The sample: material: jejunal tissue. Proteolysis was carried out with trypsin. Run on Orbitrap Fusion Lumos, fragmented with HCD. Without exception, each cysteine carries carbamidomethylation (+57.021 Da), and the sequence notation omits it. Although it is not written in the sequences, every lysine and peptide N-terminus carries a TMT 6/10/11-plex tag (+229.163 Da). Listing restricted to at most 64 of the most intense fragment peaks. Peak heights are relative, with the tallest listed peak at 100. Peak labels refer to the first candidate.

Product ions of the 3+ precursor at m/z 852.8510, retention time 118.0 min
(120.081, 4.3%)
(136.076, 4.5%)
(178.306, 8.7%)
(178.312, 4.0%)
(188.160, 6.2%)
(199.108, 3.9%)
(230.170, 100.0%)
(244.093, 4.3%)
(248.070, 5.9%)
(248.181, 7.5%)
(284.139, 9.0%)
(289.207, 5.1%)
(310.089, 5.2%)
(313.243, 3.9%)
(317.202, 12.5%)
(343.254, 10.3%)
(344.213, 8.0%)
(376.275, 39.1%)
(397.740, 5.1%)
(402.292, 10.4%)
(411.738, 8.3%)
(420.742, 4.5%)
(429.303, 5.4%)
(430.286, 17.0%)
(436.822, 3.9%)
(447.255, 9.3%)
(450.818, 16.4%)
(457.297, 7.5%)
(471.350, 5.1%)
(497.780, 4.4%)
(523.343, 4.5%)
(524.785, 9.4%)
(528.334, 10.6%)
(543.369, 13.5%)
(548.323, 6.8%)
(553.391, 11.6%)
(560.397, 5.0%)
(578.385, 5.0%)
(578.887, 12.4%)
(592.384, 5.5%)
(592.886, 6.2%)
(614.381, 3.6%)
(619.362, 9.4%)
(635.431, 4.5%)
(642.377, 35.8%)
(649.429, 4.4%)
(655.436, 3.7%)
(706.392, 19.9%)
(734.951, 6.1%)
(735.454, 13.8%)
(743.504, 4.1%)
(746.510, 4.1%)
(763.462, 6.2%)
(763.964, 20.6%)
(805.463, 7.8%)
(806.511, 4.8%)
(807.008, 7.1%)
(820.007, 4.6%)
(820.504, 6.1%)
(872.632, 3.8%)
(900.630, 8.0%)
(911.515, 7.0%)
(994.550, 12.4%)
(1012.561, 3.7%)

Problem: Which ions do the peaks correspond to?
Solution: {"tag ion": 230.170, "internal AGD": 244.093, "a1": 289.207, "b1": 317.202, "y1": 376.275, "a2": 402.292, "b2": 430.286, "b4^2": 450.818, "b3": 543.369, "y3": 548.323, "b6^2": 592.384, "b6^2 isotope": 592.886, "y4": 619.362, "y5": 706.392, "b9^2": 734.951, "b10^2": 763.462, "y6": 805.463, "b11^2": 820.007, "b11^2 isotope": 820.504, "a4": 872.632, "b4": 900.630}

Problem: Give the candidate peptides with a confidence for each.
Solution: SILKPWLGDGLLVSAGDK 0.99

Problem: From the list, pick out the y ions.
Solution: y1, y3, y4, y5 and y6.

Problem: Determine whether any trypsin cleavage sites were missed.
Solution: No missed cleavages.

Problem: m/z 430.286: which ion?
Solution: m/z 430.286, ion b2, the first 2 residues (SI), charge 1+.

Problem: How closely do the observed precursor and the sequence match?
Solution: Using the theoretical m/z of 852.8505, one obtains an error of +0.6 ppm.